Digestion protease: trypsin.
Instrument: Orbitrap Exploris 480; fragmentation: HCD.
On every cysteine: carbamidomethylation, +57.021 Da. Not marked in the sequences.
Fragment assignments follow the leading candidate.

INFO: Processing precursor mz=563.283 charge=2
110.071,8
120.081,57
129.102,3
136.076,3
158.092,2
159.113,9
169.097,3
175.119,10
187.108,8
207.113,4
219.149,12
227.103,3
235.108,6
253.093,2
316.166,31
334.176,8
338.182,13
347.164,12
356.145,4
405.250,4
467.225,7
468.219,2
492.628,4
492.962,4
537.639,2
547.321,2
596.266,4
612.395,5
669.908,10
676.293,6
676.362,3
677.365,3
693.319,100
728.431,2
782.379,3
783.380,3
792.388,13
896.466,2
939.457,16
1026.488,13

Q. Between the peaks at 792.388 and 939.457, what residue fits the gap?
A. Between the peaks lies a gap of 147.069, matching phenylalanine (F), for which the residue mass is 147.068.

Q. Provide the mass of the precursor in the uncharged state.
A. 1124.551 Da, from (m/z − 1.00728) × 2.

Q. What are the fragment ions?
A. y1 175.119 | y2 338.182 | y3 467.225 | y4 596.266 | y5 693.319 | y5++ 347.164 | y6 792.388 | y7 939.457 | y8 1026.488 | b2 187.108 | b3 334.176 | y1-NH3 158.092 | y5-NH3 676.293 | b2-H2O 169.097 | b3-H2O 316.166 | a2 159.113 | int SF-CO 207.113 | int PE 227.103 | int SF 235.108 | int PEE 356.145 | F immonium 120.081 | Y immonium 136.076

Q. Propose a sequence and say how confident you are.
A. VSFVPEEYR [99%]